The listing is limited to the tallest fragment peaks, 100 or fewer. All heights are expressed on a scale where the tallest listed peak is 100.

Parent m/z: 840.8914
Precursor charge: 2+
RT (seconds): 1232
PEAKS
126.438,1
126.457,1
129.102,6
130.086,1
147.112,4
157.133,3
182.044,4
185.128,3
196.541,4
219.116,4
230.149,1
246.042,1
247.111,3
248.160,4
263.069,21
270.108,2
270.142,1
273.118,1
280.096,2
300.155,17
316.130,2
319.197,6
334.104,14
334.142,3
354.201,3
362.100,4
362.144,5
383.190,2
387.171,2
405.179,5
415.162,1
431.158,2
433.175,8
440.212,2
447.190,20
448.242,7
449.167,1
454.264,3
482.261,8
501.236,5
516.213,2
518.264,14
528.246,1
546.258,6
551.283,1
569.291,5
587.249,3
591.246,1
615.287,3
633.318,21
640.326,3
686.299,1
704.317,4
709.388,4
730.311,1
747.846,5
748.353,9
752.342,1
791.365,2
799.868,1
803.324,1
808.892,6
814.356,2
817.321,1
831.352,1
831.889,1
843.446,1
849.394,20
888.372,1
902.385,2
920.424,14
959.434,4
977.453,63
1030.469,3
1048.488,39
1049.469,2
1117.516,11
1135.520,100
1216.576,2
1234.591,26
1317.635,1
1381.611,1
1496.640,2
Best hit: LADM[Oxidation]VSAGATDGQEATK
Estimated confidence: firm
Modified residues: oxidation on M4; Calculated mass: 1679.7672 Da; Precursor error: +0.6 ppm; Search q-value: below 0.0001; Species: Sordaria macrospora; Observed mass: 1679.768 Da; Order not fixed by the main ion series: L1-A2, T10-D11, G12-Q13
Matched peaks:
147.112 → y1 +K
248.160 → y2 +T
319.197 → y3 +A
448.242 → y4 +E
633.318 → y6 +GQ
849.394 → y8 +TD
920.424 → y9 +A
977.453 → y10 +G
1048.488 → y11 +A
1135.520 → y12 +S
1234.591 → y13 +V
1381.611 → y14 +M[Oxidation]
1496.640 → y15 +D
185.128 → b2 +LA
300.155 → b3 +D
447.190 → b4 +M[Oxidation]
546.258 → b5 +V
129.102 → y1-H2O
130.086 → y1-NH3
230.149 → y2-H2O
959.434 → y10-H2O
1117.516 → y12-H2O
1216.576 → y13-H2O
383.190 → b4-CH4SO
482.261 → b5-CH4SO
528.246 → b5-H2O
569.291 → b6-CH4SO
640.326 → b7-CH4SO
157.133 → a2
518.264 → a5
808.892 → precursor-CH4SO²⁺
831.889 → precursor-H2O²⁺
219.116 → M[Oxidation]V-CO internal
247.111 → M[Oxidation]V internal
263.069 → DM[Oxidation] internal
316.130 → M[Oxidation]VS-H2O internal
334.104 → ADM[Oxidation] internal
334.142 → M[Oxidation]VS internal
405.179 → M[Oxidation]VSA internal
433.175 → ADM[Oxidation]V internal
449.167 → DM[Oxidation]VS internal

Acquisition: The sample comes from Sordaria macrospora. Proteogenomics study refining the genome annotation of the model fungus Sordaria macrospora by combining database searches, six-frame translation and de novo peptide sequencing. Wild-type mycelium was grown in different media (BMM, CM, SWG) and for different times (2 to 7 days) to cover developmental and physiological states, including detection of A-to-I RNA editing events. Sample details: strain: R19027 (wild type); genotype: wild type; genome: PRJNA391581; material: mycelium; time: 7 days; medium: BMM liquid medium; method: trypsin digestion, pH 8. Digested with trypsin.